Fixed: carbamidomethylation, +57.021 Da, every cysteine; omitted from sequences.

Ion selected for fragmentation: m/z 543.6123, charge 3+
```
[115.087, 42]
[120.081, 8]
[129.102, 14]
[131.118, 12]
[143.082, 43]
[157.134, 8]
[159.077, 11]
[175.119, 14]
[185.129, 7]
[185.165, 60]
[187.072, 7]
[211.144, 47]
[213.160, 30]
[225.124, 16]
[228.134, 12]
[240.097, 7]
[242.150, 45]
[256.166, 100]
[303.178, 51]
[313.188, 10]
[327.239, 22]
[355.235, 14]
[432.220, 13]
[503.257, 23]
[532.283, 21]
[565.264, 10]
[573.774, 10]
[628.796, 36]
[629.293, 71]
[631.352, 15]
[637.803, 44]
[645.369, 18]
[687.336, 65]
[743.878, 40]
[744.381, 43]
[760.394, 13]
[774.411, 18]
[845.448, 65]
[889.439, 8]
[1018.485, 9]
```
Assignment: AALVQQEEEKAEQR [99%]
Modified residues: none
Molecular formula: C67H113N21O26
Taxon: Homo sapiens
Measured neutral mass: 1627.815 Da
Ions assigned: 115.087 a2; 143.082 b2; 157.134 internal AL-CO; 175.119 y1; 185.129 internal AL; 185.165 internal LV-CO; 213.160 internal LV; 228.134 internal VQ; 256.166 b3; 303.178 y2; 327.239 a4; 355.235 b4; 432.220 y3; 503.257 y4; 565.264 y9-NH3++; 573.774 y9++; 628.796 y10-H2O++; 629.293 y10-NH3++; 631.352 y5; 637.803 y10++; 687.336 y11++; 743.878 y12++; 744.381 y12++ M+1; 760.394 y6; 889.439 y7; 1018.485 y8

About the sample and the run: The sample material stems from Homo sapiens. Fragmentation was carried out by HCD.